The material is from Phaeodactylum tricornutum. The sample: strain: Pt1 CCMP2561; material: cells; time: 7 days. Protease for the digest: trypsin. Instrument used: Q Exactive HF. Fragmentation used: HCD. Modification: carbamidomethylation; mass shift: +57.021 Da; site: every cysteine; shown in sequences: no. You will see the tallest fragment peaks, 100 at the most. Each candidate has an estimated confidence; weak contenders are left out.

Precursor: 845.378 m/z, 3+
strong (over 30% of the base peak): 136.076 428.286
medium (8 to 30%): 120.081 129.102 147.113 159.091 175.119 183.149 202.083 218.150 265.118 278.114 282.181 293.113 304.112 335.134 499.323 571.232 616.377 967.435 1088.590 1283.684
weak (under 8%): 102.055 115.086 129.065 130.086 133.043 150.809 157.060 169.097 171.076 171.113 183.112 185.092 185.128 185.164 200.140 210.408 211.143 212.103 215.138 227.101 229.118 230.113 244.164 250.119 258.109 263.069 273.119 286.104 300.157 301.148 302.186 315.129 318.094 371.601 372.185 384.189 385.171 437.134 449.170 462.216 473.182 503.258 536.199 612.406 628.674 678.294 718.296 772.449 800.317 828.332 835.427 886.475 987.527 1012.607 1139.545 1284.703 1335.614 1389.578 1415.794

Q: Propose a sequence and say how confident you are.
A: YESSM[Oxidation]DVVSNASCTTNCLAPLAK (99%)

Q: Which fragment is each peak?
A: 102.06 imm(E) | 129.10 y1-18 | 130.09 y1-17 | 133.04 imm(C(cam)) | 136.08 imm(Y) | 147.11 y1 | 200.14 y2-18 | 218.15 y2 | 265.12 a2 | 273.12 SNA internal | 282.18 LAP internal | 286.10 ESS-18 internal | 293.11 b2 | 301.15 VSN internal | 304.11 ESS internal | 372.19 VSNA internal | 428.29 y4 | 437.13 SSM[Oxidation]D internal | 449.17 b4-18 | 499.32 y5 | 612.41 y6 | 886.48 y8 | 987.53 y9